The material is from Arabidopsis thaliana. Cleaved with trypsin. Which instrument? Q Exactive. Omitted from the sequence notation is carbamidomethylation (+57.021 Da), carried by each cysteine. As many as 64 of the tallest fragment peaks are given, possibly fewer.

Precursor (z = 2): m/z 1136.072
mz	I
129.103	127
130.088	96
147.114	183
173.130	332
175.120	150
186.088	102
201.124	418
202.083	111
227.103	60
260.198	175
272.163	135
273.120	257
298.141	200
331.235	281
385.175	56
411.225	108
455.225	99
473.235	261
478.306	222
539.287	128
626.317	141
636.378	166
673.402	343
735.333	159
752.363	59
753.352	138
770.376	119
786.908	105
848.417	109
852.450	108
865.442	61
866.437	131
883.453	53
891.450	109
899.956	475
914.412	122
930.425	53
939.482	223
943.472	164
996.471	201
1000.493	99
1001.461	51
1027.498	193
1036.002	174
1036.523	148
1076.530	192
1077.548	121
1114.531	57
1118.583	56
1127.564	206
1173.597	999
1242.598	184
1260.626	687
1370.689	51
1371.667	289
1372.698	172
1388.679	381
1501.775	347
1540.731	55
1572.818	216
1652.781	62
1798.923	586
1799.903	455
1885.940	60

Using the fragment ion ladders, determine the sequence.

Precursor m/z 1136.072, charge 2+, neutral mass 2270.129 Da.

In the y series, reading runs from the C-terminus and begins at water plus a proton (19.018):
y1 147.114: +128.096 = K
y2 260.198: +113.084 = L/I
y3 331.235: +71.037 = A
y4 478.306: +147.071 = F
y6 636.378: +158.072 = tentatively A + S, or G + T, order unknown
y8 852.450: +216.072 = tentatively D + T, or E + S, order unknown
y9 939.482: +87.032 = S
y10 1076.530: +137.048 = H
y11 1173.597: +97.067 = P
y12 1260.626: +87.029 = S
y13 1388.679: +128.053 = Q
y14 1501.775: +113.096 = L/I
y15 1572.818: +71.043 = A
y17 1798.923: +226.105 = tentatively E + P, order unknown
y18 1885.940: +87.017 = S
Remainder from the last y ion to MH+: 385.20 = a gap that this step does not resolve

Reading from the N-terminal end, the b series starts at a proton (1.007):
b2 201.124: +200.117 = tentatively L/I + S, or T + V, order unknown
b3 272.163: +71.039 = A
b5 473.235: +201.072 = tentatively N + S, order unknown
b ion 770.376: +297.141 = a gap that this step does not resolve
b ion 883.453: +113.077 = L/I

b 272.163 plus y 1885.940 differs from the neutral mass plus two protons by 114.04 = N

These singly charged ions give only part of the sequence: [gap 200.117]ANS[gap 226.105]ALQSPHS[gap 216.072][gap 158.072]FALK. Each L may be isoleucine.

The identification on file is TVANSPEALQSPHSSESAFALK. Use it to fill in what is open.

The gap of 200.117 is TV, calculated 200.116.
The gap of 226.105 is PE, calculated 226.095.
The gap of 216.072 is SE, calculated 216.075.
The gap of 158.072 is SA, calculated 158.069.
The whole peptide comes to 2270.118 Da, against 2270.129 measured.

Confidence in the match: almost certain, 99%
Peak labels: y1-H2O = 129.103, y1-NH3 = 130.088, y1 = 147.114, a2 = 173.130, int. AN = 186.088, b2 = 201.124, int. NS = 202.083, int. PE = 227.103, y2 = 260.198, b3 = 272.163, int. ANS = 273.120, int. PEA = 298.141, y3 = 331.235, int. SPEA = 385.175, int. PEAL = 411.225, b5-H2O = 455.225, b5 = 473.235, y4 = 478.306, int. PEALQ = 539.287, int. PEALQS = 626.317, y6 = 636.378, b8-H2O = 752.363, b8-NH3 = 753.352, b8 = 770.376, y15²⁺ = 786.908, y8 = 852.450, b9-H2O = 865.442, b9-NH3 = 866.437, b9 = 883.453, y17-NH3²⁺ = 891.450, y17²⁺ = 899.956, y9 = 939.482, y18²⁺ = 943.472, y19²⁺ = 1000.493, y20-NH3²⁺ = 1027.498, y20²⁺ = 1036.002, y10 = 1076.530, precursor-NH3²⁺ = 1127.564, y11 = 1173.597, y12-H2O = 1242.598, y12 = 1260.626, y13-H2O = 1370.689, y13-NH3 = 1371.667, y13 = 1388.679, y14 = 1501.775, y15 = 1572.818, y17 = 1798.923, y18 = 1885.940